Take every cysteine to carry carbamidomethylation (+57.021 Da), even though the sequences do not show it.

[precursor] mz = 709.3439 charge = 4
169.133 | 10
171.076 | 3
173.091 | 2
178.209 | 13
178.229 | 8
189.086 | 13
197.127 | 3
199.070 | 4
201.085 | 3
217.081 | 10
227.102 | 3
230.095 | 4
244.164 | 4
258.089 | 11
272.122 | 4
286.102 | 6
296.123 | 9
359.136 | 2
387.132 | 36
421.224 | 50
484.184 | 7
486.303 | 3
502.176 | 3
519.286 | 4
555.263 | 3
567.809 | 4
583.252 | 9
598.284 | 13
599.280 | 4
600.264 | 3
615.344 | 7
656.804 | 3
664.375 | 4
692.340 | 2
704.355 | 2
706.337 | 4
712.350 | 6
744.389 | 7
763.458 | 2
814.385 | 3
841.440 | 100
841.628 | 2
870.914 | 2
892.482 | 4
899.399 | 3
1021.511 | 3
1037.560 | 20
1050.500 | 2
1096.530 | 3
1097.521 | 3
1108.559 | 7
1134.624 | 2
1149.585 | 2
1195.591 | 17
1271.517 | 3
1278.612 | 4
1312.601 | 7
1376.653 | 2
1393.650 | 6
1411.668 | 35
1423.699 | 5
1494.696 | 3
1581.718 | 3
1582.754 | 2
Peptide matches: {"DTSSEEVNLSHIVPCEPVPEEK[+114.0429]PK": 0.90}
Monoisotopic mass: 2833.3440 Da | Bond coverage: 10 of 23 | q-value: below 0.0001 | From protein: Spartin (SPART, Q8N0X7) | Stretches of unproven order: D1-T2, S3-H11, P14-E16, P17-V18, P23-K24
Peak labels: 169.133 is VP-28 internal | 189.086 is a2 | 197.127 is VP internal | 199.070 is b2-18 | 217.081 is b2 | 227.102 is EP internal | 230.095 is PC-28 internal | 244.164 is y2 | 258.089 is PC internal | 286.102 is b3-18 | 387.132 is PCE internal | 421.224 is y6^2 | 484.184 is PCEP internal | 486.303 is y3 | 502.176 is b5-18 | 519.286 is y8^2 | 583.252 is PCEPV internal | 598.284 is PEEK[+114.0429] internal | 600.264 is b11^2 | 615.344 is y4 | 656.804 is b12^2 | 706.337 is b13^2 | 712.350 is y11^2 | 744.389 is y5 | 841.440 is y6 | 899.399 is b16^2 | 1037.560 is y8 | 1149.585 is y9-17 | 1312.601 is b12 | 1393.650 is b13-18 | 1411.668 is b13 | 1423.699 is y11

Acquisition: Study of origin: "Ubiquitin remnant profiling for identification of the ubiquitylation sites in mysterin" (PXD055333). In terms of species, the sample is from Homo sapiens. Sample details: strain: HEK293T; material: cells; extract: K-ε-GG ubiquitin remnant peptide enrichment. The peptides result from digestion with trypsin. Recorded with HCD fragmentation (instrument: Orbitrap Fusion Lumos).